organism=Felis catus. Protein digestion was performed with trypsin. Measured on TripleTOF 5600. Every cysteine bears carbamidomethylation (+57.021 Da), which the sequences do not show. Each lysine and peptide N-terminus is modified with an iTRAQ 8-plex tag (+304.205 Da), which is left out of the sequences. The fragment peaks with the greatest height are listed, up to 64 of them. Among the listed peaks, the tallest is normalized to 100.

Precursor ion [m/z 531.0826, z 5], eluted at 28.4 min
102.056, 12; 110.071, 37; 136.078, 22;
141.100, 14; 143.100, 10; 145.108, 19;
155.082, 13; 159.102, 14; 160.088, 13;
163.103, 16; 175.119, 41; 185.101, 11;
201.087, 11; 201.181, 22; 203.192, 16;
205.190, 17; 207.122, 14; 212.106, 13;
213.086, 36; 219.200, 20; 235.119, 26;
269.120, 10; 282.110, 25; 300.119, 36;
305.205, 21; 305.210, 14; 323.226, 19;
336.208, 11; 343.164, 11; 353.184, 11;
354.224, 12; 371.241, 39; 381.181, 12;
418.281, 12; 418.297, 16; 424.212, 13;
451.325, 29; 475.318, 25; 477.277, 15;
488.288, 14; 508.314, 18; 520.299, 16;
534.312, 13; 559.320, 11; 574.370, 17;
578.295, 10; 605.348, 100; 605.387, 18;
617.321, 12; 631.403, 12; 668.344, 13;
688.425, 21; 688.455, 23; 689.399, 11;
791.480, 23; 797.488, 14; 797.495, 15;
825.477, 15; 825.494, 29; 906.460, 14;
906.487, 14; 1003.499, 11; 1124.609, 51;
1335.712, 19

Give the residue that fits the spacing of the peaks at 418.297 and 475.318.
The residue mass of glycine (G) is 57.021, which matches the gap of 57.021.

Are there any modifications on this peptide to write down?
No modification to report.

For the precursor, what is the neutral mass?
In daltons, 2650.377, from (m/z − 1.00728) × 5.

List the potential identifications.
LGVGGHAGGGGPNLEAPDSVPHPVR (0.99)

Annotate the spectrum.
{"y(1)": 175.119, "y(3)": 371.241, "y(5)": 605.348, "y(8)": 906.487, "b(1)": 418.297, "b(2)": 475.318, "b(4)": 631.403, "b(5)": 688.425, "b(6)": 825.494, "b(8)^2": 477.277, "b(11)": 1124.609, "b(13)": 1335.712, "a(6)": 797.495, "int(PDS-H2O)": 282.110, "int(PDS)": 300.119, "Imm-E": 102.056, "Imm-H": 110.071, "intact tag": 305.210}

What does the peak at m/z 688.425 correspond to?
The signal at m/z 688.425 corresponds to b(5), namely the first 5 residues (LGVGG), charge 1+.

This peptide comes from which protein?
Sec16 Sec23-binding domain-containing protein (SEC16A, A0ABI8A5B2), residues 501 to 525.

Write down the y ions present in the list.
y1, y3, y5 and y8.